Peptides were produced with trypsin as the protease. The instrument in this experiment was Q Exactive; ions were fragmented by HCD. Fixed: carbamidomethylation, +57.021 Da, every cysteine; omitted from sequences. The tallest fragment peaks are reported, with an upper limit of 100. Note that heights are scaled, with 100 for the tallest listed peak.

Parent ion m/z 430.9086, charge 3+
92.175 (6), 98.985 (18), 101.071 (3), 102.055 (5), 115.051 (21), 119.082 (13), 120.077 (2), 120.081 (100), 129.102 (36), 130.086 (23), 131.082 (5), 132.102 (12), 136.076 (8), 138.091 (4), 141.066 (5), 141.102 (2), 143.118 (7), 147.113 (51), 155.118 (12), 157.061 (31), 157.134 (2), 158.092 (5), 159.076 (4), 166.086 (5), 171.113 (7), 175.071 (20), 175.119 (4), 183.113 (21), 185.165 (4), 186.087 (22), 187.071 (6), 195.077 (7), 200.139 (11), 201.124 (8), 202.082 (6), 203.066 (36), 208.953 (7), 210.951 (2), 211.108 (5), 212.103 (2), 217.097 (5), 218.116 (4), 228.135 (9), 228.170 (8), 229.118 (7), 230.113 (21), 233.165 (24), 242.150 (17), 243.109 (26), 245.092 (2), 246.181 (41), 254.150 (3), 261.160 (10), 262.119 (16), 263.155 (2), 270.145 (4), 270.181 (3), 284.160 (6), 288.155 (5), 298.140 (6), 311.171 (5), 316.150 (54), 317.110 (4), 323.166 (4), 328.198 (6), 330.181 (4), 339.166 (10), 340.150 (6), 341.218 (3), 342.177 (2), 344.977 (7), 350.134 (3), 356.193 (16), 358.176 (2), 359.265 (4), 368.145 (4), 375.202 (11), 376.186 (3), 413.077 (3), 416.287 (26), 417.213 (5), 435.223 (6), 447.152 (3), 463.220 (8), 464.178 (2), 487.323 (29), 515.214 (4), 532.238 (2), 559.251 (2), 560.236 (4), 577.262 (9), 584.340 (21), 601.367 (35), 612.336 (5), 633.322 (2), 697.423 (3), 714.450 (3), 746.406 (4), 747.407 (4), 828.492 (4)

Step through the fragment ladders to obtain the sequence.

The precursor is at m/z 430.9086, its charge is 3+, and its neutral mass is 1289.704 Da.

y ladder from the C-terminus, baseline water + proton = 19.018:
y1 147.113: +128.095 = K
y2 246.181: +99.068 = V
y3 359.265: +113.084 = L/I
y4 416.287: +57.022 = G
y5 487.323: +71.036 = A
y6 601.367: +114.044 = N
y7 714.450: +113.083 = L/I
y8 828.492: +114.042 = N
Final y -> MH+: 462.22 = an open gap

b series, read from the N-terminus, beginning at a proton (1.007):
b2 203.066: +202.059 = perhaps A + M, or D + S (order unknown)
b3 316.150: +113.084 = L/I
b4 463.220: +147.070 = F
b5 577.262: +114.042 = N

Putting the steps together: <gap 202.059>LFNLNAGLVK. This is not a full sequence. L = Leu or Ile.

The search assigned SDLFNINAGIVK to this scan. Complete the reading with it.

SD accounts for the 202.059 gap (calc. 202.059).
Total: 1289.698 Da calculated, 1289.704 Da from the precursor.

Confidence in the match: 99%
Fragment assignments: {"imm F": 120.081, "b3": 316.150, "y1": 147.113, "y2": 246.181, "y1-H2O": 129.102, "b2": 203.066, "y6": 601.367, "y5": 487.323, "int NAG": 243.109, "y4": 416.287, "int LF-CO": 233.165, "y1-NH3": 130.086, "int NA": 186.087, "y6-NH3": 584.340, "a2": 175.071, "int AGI": 242.150, "int INAG": 356.193, "int FN": 262.119, "int NI-CO": 200.139, "int LFN": 375.202, "int LF": 261.160, "int NI": 228.135, "b5": 577.262, "y2-H2O": 228.170, "int DL-CO": 201.124, "b4": 463.220, "int GI": 171.113, "int GI-CO": 143.118, "int DL": 229.118, "a4": 435.223, "b3-H2O": 298.140, "a3": 288.155, "int NA-CO": 158.092, "b5-NH3": 560.236, "y3": 359.265, "y8": 828.492, "int DLF": 376.186, "int AGIV": 341.218, "int GIV": 270.181, "y7": 714.450, "y7-NH3": 697.423, "int NIN": 342.177, "b5-H2O": 559.251}